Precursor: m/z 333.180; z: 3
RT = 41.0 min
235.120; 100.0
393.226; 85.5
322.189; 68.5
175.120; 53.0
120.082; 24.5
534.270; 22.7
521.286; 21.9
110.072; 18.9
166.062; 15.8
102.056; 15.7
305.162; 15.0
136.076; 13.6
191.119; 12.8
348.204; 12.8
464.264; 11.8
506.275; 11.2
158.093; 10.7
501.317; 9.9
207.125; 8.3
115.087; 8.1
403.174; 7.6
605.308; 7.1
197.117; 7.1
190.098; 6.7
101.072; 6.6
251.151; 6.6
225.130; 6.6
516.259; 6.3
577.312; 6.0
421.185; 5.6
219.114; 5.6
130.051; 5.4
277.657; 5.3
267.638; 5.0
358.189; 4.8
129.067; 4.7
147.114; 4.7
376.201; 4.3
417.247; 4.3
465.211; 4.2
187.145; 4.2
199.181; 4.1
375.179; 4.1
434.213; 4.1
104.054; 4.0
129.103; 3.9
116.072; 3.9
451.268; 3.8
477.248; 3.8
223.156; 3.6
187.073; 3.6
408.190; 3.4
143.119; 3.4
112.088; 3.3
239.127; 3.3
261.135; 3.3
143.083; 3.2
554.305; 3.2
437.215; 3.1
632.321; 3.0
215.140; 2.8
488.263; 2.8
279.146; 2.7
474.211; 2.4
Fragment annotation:
| m/z | ion |
|---|---|
| 175.120 | y1 +R |
| 322.189 | y2 +F |
| 393.226 | y3 +A |
| 197.117 | y3 2+ |
| 464.264 | y4 +A |
| 521.286 | y5 +G |
| 235.120 | b2 +PH |
| 348.204 | b3 +L |
| 477.248 | b4 +E |
| 239.127 | b4 2+ |
| 534.270 | b5 +G |
| 267.638 | b5 2+ |
| 605.308 | b6 +A |
| 158.093 | y1-NH3 |
| 305.162 | y2-NH3 |
| 376.201 | y3-NH3 |
| 632.321 | y6-H2O |
| 516.259 | b5-H2O |
| 207.125 | a2 |
| 506.275 | a5 |
| 577.312 | a6 |
| 101.072 | int GA-CO |
| 115.087 | int AA-CO |
| 129.067 | int GA |
| 143.083 | int AA |
| 187.073 | int EG |
| 191.119 | int AF-CO |
| 219.114 | int AF |
| 223.156 | int HL-CO |
| 251.151 | int HL |
| 437.215 | int HLEG |
| 102.056 | E immonium |
| 110.072 | H immonium |
| 112.088 | R-NH3 immonium |
| 120.082 | F immonium |
Assignment: PHLEGAAFR, probability 0.99
Formula: C45H68N14O12 | Calculated mass: 996.5141 Da | Intensity explained: 80% | Bonds covered: 7 of 8 | Protein match: Tripartite motif-containing protein 29 (TRIM29, Q14134) | Species: Homo sapiens | Residues whose order the peaks leave open: P1-H2

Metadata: Sample source (organism): Homo sapiens. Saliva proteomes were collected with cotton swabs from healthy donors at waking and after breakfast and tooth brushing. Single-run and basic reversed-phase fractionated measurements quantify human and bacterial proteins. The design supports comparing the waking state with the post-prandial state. Sample details: material: saliva; clinical group: healthy. The peptides result from digestion with trypsin. Dissociation method: HCD.